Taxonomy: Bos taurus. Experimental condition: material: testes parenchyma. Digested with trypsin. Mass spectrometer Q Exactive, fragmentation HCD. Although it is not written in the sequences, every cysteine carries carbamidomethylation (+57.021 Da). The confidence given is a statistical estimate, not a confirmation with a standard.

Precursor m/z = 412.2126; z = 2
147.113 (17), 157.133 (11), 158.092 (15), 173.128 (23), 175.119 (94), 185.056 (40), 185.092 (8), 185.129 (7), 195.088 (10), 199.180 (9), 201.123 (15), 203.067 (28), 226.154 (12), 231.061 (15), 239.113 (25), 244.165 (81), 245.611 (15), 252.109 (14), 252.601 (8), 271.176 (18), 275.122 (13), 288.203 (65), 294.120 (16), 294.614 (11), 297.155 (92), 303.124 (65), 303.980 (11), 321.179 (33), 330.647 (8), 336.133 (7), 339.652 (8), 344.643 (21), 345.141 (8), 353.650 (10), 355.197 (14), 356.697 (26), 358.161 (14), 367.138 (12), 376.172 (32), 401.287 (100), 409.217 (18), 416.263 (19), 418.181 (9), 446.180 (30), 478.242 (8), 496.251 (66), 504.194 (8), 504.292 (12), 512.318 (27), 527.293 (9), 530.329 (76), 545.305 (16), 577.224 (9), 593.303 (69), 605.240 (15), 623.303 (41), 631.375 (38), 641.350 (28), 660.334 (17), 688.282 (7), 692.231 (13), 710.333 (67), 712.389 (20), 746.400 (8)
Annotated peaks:
* 147.113 = y1 +K
* 244.165 = y2 +P
* 623.303 = y5 +SYE
* 710.333 = y6 +S
* 201.123 = b2 +LS
* 226.154 = y2-H2O
* 355.197 = y3-H2O
* 173.128 = a2
Plausible peptides:
1. LSSYEPK (0.95)
Mods: none
Bonds covered: 4 of 6
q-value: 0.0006
Taxon: Bos taurus
Precursor neutral mass: 822.411 Da
Probable second peptide in the scan: CREMDEQIR, charge 3, m/z 412.85; its peaks: y1 175.119, y2 288.203, y3 416.263, b3 446.180, y4 545.305, b4 577.224, y5 660.334